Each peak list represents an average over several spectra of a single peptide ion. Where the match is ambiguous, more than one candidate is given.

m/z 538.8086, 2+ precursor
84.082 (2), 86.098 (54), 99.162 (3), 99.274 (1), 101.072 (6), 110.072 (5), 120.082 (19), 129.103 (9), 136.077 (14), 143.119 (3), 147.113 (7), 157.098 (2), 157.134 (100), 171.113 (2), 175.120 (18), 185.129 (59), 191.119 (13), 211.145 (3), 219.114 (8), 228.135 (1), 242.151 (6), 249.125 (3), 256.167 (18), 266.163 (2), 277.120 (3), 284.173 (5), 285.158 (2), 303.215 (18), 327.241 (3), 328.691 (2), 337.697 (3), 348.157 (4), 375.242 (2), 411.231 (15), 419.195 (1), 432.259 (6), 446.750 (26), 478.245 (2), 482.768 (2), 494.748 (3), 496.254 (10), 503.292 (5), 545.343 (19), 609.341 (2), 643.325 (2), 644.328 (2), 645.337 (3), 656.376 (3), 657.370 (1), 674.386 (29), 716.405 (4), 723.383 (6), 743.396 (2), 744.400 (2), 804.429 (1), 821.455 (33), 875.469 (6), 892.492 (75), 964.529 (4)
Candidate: AIAFELEKR (prob. 0.99)
Elemental formula: C49H81N13O14 | Monoisotopic mass: 1075.6026 Da | Explained intensity: 82% | Backbone bonds with an ion: 8 of 8 | Species: Escherichia coli | Order taken from the database: none
Peak annotations: 157.134: a2+, 892.492: y7+, 185.129: b2+, 86.098: Imm-L/I, 821.455: y6+, 674.386: y5+, 446.750: y7++, 545.343: y4+, 120.082: Imm-F, 256.167: b3+, 175.120: y1+, 303.215: y2+, 411.231: y6++, 191.119: internal AF-CO, 219.114: internal AF, 432.259: y3+, 875.469: y7-NH3+, 503.292: y8++, 348.157: internal AFE, 277.120: internal FE, 337.697: y5++, 656.376: y5-H2O+, 249.125: internal FE-CO, 328.691: y5-H2O++, 84.082: Imm-K-NH3, 804.429: y6-NH3+, 657.370: y5-H2O+ M+1

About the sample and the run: Sample origin: Escherichia coli. Ions fragmented via HCD.